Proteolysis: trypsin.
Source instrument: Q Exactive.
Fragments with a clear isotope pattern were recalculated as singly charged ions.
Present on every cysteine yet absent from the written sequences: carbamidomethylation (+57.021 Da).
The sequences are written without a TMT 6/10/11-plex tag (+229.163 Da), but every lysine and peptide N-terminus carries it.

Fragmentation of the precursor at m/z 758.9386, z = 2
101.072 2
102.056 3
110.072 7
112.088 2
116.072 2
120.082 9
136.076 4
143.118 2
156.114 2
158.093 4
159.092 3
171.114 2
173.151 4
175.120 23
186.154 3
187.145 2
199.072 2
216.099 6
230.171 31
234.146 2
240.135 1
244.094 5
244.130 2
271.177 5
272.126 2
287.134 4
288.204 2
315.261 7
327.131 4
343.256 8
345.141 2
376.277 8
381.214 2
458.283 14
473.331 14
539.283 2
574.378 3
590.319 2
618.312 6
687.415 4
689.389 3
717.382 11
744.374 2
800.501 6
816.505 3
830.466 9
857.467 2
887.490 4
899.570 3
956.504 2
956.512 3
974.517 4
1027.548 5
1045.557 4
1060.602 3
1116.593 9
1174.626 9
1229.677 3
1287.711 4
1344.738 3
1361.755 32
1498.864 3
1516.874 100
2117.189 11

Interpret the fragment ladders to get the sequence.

Taking the precursor at m/z 758.9386 with its charge of 2+, we get a neutral mass of 1515.863 Da.

The y ions, taken from the C-terminus, build up from water plus a proton (19.018):
y1 175.120: +156.102 = R
y2 288.204: +113.084 = L/I
y ion 687.415: +399.211 = an unassigned stretch
y ion 800.501: +113.086 = L/I
y ion 899.570: +99.069 = V
y ion 1174.626: +275.056 = a gap that may be C(+57.02) + D (this step gives no order)
Interval from the last y ion to the full peptide (MH+): 342.24 = L/I with the terminal +229.16

b series from the N-terminal end, starting value H+ (1.007):
b1 343.256: +342.249 = L/I with the terminal +229.16
b2 458.283: +115.027 = D
b3 618.312: +160.029 = C(+57.02)
b4 717.382: +99.070 = V
b5 830.466: +113.084 = L/I
b6 887.490: +57.024 = G
b7 974.517: +87.027 = S
b8 1045.557: +71.040 = A
b9 1116.593: +71.036 = A
b10 1229.677: +113.084 = L/I
Interval from the last b ion to the full peptide (MH+ less H2O): 269.18 = a gap that may be L/I + R (this step gives no order)

Peptide match LDCVIGSAAILR; calc. mass 1515.865 Da. Note that the steps do not separate L from I.

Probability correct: 99%
Fragment annotation: 112.088 -> imm(R-NH3), 158.093 -> y1-NH3, 175.120 -> y1, 216.099 -> int. GSA, 230.171 -> cleaved tag, 271.177 -> y2-NH3, 287.134 -> int. GSAA, 288.204 -> y2, 315.261 -> a1, 343.256 -> b1, 458.283 -> b2, 590.319 -> a3, 618.312 -> b3, 687.415 -> y7, 689.389 -> a4, 717.382 -> b4, 800.501 -> y8, 830.466 -> b5, 887.490 -> b6, 899.570 -> y9, 956.504 -> b7-H2O, 974.517 -> b7, 1027.548 -> b8-H2O, 1045.557 -> b8, 1116.593 -> b9, 1174.626 -> y11, 1229.677 -> b10, 1516.874 -> parent